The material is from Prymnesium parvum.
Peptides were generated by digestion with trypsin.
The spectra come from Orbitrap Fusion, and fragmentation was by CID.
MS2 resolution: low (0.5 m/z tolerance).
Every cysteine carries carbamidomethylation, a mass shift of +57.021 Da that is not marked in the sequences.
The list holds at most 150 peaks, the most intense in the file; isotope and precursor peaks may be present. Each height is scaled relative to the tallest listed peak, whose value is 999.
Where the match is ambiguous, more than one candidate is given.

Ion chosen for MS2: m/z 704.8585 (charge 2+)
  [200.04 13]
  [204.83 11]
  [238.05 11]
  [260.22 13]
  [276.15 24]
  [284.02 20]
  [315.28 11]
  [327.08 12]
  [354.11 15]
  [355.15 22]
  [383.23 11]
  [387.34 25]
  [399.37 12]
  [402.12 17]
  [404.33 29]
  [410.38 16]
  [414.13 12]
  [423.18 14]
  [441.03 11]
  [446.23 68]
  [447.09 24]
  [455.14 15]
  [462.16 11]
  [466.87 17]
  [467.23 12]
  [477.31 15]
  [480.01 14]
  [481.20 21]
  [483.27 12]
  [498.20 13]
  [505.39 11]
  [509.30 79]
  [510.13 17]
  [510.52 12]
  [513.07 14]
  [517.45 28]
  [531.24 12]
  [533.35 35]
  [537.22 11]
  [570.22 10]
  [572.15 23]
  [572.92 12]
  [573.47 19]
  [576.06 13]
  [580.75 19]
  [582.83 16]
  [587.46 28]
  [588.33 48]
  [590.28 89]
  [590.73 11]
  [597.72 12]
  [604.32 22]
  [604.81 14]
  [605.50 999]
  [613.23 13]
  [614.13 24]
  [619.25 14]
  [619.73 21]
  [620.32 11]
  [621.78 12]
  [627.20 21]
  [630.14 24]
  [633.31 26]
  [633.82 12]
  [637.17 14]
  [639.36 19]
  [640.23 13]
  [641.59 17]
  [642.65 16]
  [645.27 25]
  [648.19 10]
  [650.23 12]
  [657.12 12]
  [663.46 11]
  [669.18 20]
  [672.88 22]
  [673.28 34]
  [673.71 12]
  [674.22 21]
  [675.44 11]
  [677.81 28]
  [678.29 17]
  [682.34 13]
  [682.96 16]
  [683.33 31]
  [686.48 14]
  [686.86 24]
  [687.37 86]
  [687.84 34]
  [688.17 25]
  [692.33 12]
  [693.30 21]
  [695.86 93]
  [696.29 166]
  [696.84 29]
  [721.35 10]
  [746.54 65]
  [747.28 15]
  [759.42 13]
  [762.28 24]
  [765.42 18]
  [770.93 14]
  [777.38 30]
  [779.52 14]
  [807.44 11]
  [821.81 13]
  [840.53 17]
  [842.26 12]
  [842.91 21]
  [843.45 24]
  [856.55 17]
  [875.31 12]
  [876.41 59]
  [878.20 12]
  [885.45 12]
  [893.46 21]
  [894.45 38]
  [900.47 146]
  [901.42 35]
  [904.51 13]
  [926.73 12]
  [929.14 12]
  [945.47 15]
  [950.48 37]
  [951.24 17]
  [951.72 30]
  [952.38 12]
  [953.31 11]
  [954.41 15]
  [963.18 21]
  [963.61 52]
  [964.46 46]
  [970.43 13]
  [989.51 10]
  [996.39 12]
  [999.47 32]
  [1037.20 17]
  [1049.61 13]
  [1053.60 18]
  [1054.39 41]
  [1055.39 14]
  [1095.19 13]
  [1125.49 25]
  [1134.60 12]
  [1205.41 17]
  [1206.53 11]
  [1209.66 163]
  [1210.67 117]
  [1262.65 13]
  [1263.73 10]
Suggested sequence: AQPLVGM(+15.99)YSPTTK (prob. 0.99)
Modifications: oxidation on M7
Formula: C62H101N15O20S
Error: -3.1 ppm
Matched intensity: 42%
Bonds covered: 6 of 12
From protein: protein disulfide-isomerase (AB1Y20_018776, A0AB34JT38)
Location: 193-205
Taxon: Prymnesium parvum
Peak annotations:
- y4, 446.23
- y4 iso1, 447.09
- a5, 481.20
- b5, 509.30
- b5 iso1, 510.13
- y5, 533.35
- y11 2+, 605.50
- prec-H2O 2+, 695.86
- y7, 843.45
- b8, 876.41
- y8, 900.47
- y8 iso1, 901.42
- b9, 963.61
- y9, 999.47
- y11, 1209.66
- y11 iso1, 1210.67